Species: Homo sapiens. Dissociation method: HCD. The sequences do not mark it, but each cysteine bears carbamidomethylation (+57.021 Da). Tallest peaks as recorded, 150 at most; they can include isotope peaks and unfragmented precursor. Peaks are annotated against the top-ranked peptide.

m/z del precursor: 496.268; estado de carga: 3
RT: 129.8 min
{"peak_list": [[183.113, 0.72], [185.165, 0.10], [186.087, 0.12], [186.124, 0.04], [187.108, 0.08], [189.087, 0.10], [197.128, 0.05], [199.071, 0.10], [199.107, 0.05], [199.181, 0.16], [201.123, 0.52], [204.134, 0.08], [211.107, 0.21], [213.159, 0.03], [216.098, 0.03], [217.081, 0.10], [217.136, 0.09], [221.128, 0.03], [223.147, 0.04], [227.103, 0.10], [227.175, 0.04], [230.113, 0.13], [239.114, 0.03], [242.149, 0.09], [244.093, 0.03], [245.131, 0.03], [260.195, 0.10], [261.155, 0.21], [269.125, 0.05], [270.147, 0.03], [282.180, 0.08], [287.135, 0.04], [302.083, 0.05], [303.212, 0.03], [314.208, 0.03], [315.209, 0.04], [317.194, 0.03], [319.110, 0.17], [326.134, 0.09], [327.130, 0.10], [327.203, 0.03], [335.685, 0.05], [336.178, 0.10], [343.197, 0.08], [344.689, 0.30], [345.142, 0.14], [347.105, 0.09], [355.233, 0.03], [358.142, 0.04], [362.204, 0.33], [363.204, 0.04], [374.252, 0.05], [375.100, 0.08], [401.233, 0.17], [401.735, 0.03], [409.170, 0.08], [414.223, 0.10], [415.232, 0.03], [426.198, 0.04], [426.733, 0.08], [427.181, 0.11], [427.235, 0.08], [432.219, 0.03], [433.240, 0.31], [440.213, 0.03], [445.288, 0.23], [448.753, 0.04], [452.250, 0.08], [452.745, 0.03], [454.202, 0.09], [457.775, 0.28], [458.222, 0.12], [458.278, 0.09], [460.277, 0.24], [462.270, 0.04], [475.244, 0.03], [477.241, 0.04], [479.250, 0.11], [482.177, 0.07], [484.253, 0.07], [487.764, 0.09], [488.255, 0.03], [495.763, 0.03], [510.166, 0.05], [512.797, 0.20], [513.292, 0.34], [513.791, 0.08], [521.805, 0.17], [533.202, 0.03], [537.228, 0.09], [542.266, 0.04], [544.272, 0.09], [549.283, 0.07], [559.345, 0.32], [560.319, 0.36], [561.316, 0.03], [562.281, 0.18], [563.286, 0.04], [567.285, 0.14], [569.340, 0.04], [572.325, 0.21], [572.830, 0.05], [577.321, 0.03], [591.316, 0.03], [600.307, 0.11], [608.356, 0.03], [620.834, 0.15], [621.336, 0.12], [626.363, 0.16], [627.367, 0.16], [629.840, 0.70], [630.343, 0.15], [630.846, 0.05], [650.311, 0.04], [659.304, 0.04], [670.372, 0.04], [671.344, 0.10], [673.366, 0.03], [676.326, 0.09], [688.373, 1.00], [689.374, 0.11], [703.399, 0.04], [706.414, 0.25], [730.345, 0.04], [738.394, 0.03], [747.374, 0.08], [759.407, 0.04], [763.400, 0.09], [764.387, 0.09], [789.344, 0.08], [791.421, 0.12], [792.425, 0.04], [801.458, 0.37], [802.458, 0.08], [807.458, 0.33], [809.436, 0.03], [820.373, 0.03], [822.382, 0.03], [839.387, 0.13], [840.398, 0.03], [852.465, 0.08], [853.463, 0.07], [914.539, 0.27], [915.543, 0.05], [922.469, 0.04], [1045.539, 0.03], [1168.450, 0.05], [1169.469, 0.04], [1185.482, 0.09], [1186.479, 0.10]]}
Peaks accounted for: 303.212 y2 +RK; 374.252 y3 +A; 445.288 y4 +A; 223.147 y4++; 560.319 y5 +D; 688.373 y6 +Q; 344.689 y6++; 801.458 y7 +L; 401.233 y7++; 914.539 y8 +L; 457.775 y8++; 521.805 y9++ +Q; 572.325 y10++ +T; 629.840 y11++ +D; 670.372 y6-H2O; 671.344 y6-NH3; 335.685 y6-H2O++; 336.178 y6-NH3++; 512.797 y9-H2O++; 513.292 y9-NH3++; 620.834 y11-H2O++; 211.107 b2-H2O; 326.134 b3-H2O; 427.181 b4-H2O; 201.123 a2; 189.087 DT-CO internal; 199.071 DT-H2O internal; 199.181 LL-CO internal; 216.098 QD-CO internal; 217.081 DT internal; 227.175 LL internal; 230.113 TQ internal; 242.149 QL internal; 244.093 QD internal; 327.130 DTQ-H2O internal; 343.197 TQL internal; 345.142 DTQ internal; 355.233 QLL internal; 458.222 DTQL internal; 401.735 y7++ 13C; 458.278 y8++ 13C; 513.791 y9-NH3++ 13C; 572.830 y10++ 13C; 621.336 y11-H2O++ 13C; 630.343 y11++ 13C; 630.846 y11++ 13C2; 689.374 y6 13C; 802.458 y7 13C; 915.543 y8 13C
Top candidate: EVDTQLLQDAARK (99%)
Modifications: none; Molecular formula: C62H107N19O23; Calculated mass: 1485.7787 Da; Explained intensity: 49%; Bond coverage: 10 of 12; Source protein: U6 snRNA-associated Sm-like protein LSm2 (LSM2, Q9Y333); Position in protein: 76-88; Species: Homo sapiens; Neutral mass: 1485.782 Da